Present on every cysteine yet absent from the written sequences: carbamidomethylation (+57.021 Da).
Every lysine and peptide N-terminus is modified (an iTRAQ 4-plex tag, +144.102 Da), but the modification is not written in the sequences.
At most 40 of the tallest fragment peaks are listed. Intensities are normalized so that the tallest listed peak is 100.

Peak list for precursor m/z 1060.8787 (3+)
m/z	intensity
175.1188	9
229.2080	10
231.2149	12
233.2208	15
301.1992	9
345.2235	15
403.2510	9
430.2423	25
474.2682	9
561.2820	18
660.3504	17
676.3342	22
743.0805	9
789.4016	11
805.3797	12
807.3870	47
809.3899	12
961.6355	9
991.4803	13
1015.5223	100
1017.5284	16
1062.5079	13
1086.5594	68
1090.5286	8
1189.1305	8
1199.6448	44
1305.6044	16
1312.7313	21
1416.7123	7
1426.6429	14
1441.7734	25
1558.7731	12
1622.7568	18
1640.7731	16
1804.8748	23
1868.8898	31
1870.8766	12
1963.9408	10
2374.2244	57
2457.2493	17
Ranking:
1. GVEMVM[Oxidation]PGENVTITVELIAPIAMEEGLR + a sodium ion in place of a proton (+21.982 Da) (site open), probability 90%
Measured neutral mass: 3179.614 Da
Peak annotations: 175.1188 -> y1 | 301.1992 -> b2 | 345.2235 -> y3 | 430.2423 -> b3 | 474.2682 -> y4 | 561.2820 -> b4 | 660.3504 -> b5 | 805.3797 -> y7 | 807.3870 -> b6 | 1015.5223 -> y9 | 1086.5594 -> y10 | 1199.6448 -> y11 | 1312.7313 -> y12 | 1426.6429 -> b12 | 1441.7734 -> y13 | 1622.7568 -> b14-18 | 1640.7731 -> b14 | 1868.8898 -> b16 | 2374.2244 -> y22

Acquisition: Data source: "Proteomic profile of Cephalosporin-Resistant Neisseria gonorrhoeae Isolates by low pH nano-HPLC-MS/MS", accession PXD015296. Species of origin: Neisseria gonorrhoeae. Sample conditions: material: cells; medium: GC agar; time: 20 h growth; extract: whole-cell lysate, tryptic peptides; itraq channels: reference strain ATCC 49226 (114) and three cephalosporin-resistant clinical isolates (115, 116, 117). Enzyme used for proteolysis: trypsin. Recorded on Q Exactive.